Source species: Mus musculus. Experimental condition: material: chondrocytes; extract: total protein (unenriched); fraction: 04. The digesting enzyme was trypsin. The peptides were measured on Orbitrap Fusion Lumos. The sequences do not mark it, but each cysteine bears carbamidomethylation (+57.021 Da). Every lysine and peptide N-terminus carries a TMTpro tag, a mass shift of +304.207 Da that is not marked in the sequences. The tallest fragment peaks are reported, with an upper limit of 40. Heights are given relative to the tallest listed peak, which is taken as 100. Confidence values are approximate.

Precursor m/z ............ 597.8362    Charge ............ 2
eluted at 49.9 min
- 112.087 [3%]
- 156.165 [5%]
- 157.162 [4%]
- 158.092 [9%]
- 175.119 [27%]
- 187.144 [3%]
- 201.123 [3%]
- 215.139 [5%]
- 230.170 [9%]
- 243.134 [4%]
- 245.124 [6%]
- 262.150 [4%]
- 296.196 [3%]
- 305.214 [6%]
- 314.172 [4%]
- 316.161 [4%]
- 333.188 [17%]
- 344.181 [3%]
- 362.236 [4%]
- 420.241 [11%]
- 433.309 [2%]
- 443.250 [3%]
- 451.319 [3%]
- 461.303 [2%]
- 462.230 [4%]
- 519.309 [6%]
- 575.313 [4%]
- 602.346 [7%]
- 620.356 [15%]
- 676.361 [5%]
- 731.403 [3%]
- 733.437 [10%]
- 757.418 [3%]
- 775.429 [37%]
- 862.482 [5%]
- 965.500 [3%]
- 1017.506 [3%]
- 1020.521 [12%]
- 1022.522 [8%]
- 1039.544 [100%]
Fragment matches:
mz,ion
175.12,y1 +R
262.15,y2 +S
333.19,y3 +A
462.23,y4 +E
575.31,y5 +L
676.36,y6 +T
775.43,y7 +V
420.24,b1 +D
519.31,b2 +V
620.36,b3 +T
733.44,b4 +L
862.48,b5 +E
158.09,y1-NH3
245.12,y2-NH3
316.16,y3-NH3
757.42,y7-H2O
602.35,b3-H2O
187.14,int TL-CO
201.12,int VT
215.14,int TL
243.13,int LE
314.17,int LEA
344.18,int TLE
443.25,int VTLE
112.09,imm. R-NH3
305.21,tag ion
Candidate: DVTLEASR
Chance of being right: 99%
Mods: only the fixed ones
Molecular formula: C44[13C]7H88N12[15N]2O18
Monoisotopic mass: 1193.6577 Da
Precursor error: +0.2 ppm
Matched intensity: 56%